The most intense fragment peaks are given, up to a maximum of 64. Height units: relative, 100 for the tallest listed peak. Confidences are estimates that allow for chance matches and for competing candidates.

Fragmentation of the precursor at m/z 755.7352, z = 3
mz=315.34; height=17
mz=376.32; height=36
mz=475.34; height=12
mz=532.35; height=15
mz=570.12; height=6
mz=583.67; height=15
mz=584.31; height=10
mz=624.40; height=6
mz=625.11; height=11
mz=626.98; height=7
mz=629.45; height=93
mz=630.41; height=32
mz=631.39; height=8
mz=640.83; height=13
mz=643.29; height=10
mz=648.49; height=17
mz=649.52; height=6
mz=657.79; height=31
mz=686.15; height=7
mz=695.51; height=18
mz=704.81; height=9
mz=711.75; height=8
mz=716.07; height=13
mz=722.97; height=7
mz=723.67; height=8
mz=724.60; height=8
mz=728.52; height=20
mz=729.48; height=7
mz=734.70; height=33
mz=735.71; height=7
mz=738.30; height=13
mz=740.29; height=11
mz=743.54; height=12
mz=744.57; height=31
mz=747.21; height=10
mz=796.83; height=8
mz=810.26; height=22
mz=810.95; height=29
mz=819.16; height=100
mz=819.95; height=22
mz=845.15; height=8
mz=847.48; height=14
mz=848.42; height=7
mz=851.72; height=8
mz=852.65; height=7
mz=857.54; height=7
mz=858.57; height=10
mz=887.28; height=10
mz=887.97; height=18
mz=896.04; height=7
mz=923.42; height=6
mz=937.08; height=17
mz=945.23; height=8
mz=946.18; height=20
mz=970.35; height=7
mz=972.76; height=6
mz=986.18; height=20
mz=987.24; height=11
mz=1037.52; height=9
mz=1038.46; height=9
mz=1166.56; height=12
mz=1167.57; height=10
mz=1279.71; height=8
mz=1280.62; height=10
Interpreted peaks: 376.32 (y1), 475.34 (y2), 532.35 (y3), 629.45 (y4), 315.34 (y4++), 743.54 (y5), 857.54 (y6), 847.48 (b6), 1037.52 (b7), 1166.56 (b8), 583.67 (b8++), 1279.71 (b9), 640.83 (b9++), 704.81 (b10++), 819.16 (b12++), 896.04 (b14++), 858.57 (b13-H2O++), 630.41 (y4 isotope), 848.42 (b6 isotope), 1167.57 (b8 isotope)
Likeliest peptide: [+229.1629]-GFNEGLW[+3.9949]EIENNPGVK[+229.1629] (confidence 85%); or something unlisted (confidence 15%)
PTMs: a TMT 6/10/11-plex tag on the N-terminus, oxidation to kynurenine on W7 and a TMT 6/10/11-plex tag on K16; Molecular formula: C96[13C]8H159N23[15N]2O31; Calculated monoisotopic mass: 2264.1843 Da; Bond coverage: 10 of 15; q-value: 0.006; Species: Mus musculus; Precursor neutral mass: 2264.184 Da

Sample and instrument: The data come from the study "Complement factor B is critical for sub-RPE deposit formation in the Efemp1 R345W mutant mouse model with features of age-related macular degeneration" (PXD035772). Derived from Mus musculus. The protein sample was treated with trypsin for digestion. Mass spectrometer: Orbitrap Fusion Lumos. Fragmentation method: CID. Expect fragment mass errors of up to 0.5 m/z.